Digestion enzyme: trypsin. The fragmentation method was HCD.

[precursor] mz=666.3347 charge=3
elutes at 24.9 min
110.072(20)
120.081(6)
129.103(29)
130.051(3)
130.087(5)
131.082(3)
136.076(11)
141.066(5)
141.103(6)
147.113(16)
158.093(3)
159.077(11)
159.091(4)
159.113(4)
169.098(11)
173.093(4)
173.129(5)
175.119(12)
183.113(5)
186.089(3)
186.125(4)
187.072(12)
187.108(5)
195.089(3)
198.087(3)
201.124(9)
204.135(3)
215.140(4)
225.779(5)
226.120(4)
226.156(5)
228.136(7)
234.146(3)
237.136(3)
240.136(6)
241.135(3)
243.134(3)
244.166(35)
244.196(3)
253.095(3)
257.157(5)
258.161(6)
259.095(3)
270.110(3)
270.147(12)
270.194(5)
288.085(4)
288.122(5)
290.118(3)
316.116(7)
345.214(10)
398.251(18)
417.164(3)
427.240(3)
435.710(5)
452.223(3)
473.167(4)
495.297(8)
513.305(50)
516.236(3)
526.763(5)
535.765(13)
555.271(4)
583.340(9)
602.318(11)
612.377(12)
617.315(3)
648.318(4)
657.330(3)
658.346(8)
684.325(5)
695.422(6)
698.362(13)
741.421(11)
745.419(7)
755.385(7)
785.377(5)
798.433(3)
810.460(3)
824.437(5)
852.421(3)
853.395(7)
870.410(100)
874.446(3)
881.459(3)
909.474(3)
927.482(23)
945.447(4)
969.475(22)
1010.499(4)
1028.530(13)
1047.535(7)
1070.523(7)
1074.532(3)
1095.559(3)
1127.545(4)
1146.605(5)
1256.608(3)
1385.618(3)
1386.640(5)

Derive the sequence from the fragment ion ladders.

Precursor (3+) at m/z 666.3347: neutral mass 1995.982 Da.

The y ladder begins at 19.018 (water plus a proton) and is read from the C-terminus:
y1 147.113: +128.095 = K
y2 244.166: +97.053 = P
y3 345.214: +101.048 = T
y5 513.305: +168.091 = a mass that would fit A + P
y6 612.377: +99.072 = V
y7 741.421: +129.044 = E
y? 927.482: +186.061 = a mass that would fit W, or A + D, or E + G
y? 1028.530: +101.048 = T
Whole peptide (MH+) minus the last y ion: 968.46 = residues left unassigned

b ions in order from the N-terminus, measured from a proton (1.007):
b2 270.194: +269.187 = a mass that would fit L/I + R
b3 398.251: +128.057 = Q
b5 583.340: +185.089 = a mass that would fit A + N, or G + Q
b6 698.362: +115.022 = D
b7 755.385: +57.023 = G
b8 870.410: +115.025 = D
b9 969.475: +99.065 = V
b10 1070.523: +101.048 = T
b11 1127.545: +57.022 = G
b13 1385.618: +258.073 = maybe E + E

Across the two ladders, b 1127.545 to the complement of y 741.421: 129.03 = E

Combined: [269.187]Q[185.089]DGDVTGEEV[168.091]TPK. These steps give only the mass of each gap.

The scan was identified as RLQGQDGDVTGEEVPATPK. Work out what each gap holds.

Gap 269.187 -> RL (269.185)
Gap 185.089 -> GQ (185.080)
Gap 168.091 -> PA (168.090)
Peptide mass: 1995.986 Da (calculated).

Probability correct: 0.99
Fragment annotation:
- 129.103: y1-H2O
- 130.087: y1-NH3
- 131.082: internal TG-CO
- 141.066: internal TG-H2O
- 141.103: internal PA-CO
- 147.113: y1
- 158.093: internal QG-CO
- 159.077: internal TG
- 169.098: internal PA
- 173.093: internal AT
- 173.129: internal VT-CO
- 183.113: internal VT-H2O
- 186.089: internal QG
- 187.072: internal GE
- 201.124: internal VT
- 226.156: y2-H2O
- 228.136: b4^2
- 244.166: y2
- 257.157: y5^2
- 259.095: internal EE
- 270.110: internal TGE-H2O
- 270.147: internal PAT
- 270.194: b2
- 288.085: internal DGD
- 288.122: internal TGE
- 316.116: internal GEE
- 345.214: y3
- 398.251: b3
- 417.164: internal TGEE
- 435.710: b8^2
- 495.297: y5-H2O
- 513.305: y5
- 526.763: b10-H2O^2
- 535.765: b10^2
- 555.271: b11-H2O^2
- 583.340: b5
- 612.377: y6
- 684.325: b13-H2O^2
- 698.362: b6
- 741.421: y7
- 755.385: b7
- 853.395: b8-NH3
- 870.410: b8
- 909.474: y9-H2O
- 927.482: y9
- 969.475: b9
- 1010.499: y10-H2O
- 1028.530: y10
- 1070.523: b10
- 1127.545: b11
- 1256.608: b12
- 1385.618: b13